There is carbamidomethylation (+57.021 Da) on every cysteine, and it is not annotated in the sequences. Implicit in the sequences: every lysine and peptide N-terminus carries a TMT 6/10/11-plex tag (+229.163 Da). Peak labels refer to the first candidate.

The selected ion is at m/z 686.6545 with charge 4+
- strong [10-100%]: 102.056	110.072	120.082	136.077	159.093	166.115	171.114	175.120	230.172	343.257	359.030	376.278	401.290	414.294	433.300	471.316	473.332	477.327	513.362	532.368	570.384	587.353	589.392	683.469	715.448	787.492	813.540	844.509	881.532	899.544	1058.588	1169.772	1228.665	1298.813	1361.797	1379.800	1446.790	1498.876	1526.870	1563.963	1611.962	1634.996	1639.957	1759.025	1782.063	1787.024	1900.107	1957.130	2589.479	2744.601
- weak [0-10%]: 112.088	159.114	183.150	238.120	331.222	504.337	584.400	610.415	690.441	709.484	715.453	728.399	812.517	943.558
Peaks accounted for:
  376.28 y1
  433.30 y2
  532.37 y3
  589.39 y4
  690.44 y5
  787.49 y6
  844.51 y7
  471.32 b3
  1379.80 b12
  1526.87 b13
  1639.96 b14
  1787.02 b15
  1900.11 b16
  1957.13 b17
  943.56 y16-NH3 2+
  1361.80 b12-H2O
  1498.88 a13
  1611.96 a14
  1759.03 a15
  112.09 imm R-NH3
  120.08 imm F
  230.17 whole tag
First choice: AGLGQANRPIATFLFLGPTGVGK, 0.98
PTMs: only the fixed ones | Calculated monoisotopic mass: 2742.5950 Da | Error: -2.2 ppm | Backbone bonds with an ion: 12 of 22 | From protein: ATP-dependent Clp protease ATP-binding subunit (clpC2, Q0K1F3) | Measured neutral mass: 2742.589 Da

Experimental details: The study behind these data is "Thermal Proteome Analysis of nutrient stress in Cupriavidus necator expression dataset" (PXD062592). organism=Cupriavidus necator H16. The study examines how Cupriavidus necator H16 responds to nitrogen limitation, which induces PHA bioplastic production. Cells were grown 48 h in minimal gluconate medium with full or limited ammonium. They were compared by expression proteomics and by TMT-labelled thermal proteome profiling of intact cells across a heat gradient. The sample: strain: H16; material: cells. Enzymatic digestion was performed using trypsin. Mass spectrometer used: Q Exactive. Where isotope peaks gave a fragment's charge, it was converted to its singly charged m/z.